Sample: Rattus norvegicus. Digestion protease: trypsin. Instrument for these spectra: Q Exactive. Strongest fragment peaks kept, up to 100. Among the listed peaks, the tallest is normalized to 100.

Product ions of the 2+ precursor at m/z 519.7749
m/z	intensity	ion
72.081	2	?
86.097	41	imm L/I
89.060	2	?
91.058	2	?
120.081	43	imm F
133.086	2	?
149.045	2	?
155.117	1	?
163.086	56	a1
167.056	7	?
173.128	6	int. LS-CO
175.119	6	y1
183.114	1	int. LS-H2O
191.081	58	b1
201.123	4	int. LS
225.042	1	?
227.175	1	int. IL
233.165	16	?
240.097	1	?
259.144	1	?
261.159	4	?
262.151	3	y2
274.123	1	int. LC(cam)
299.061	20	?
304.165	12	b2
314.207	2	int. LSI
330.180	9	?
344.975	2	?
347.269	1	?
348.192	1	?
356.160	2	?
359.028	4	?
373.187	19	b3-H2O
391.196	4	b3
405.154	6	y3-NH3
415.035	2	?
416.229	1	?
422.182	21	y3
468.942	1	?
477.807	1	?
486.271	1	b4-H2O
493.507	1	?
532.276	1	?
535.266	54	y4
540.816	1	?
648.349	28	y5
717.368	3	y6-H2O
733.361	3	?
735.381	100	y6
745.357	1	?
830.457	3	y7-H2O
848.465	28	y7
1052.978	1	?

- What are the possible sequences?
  {"(carb)-FLSILC(cam)SR": "probable, 85%"}

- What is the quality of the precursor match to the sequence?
  The m/z should be 519.7737 in theory, so the error is +2.4 ppm.

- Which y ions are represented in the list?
  y1, y2, y3, y4, y5, y6 and y7.

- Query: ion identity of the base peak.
  The ion at m/z 735.381 is y6, corresponding to the last 6 residues (SILCSR), charge 1+.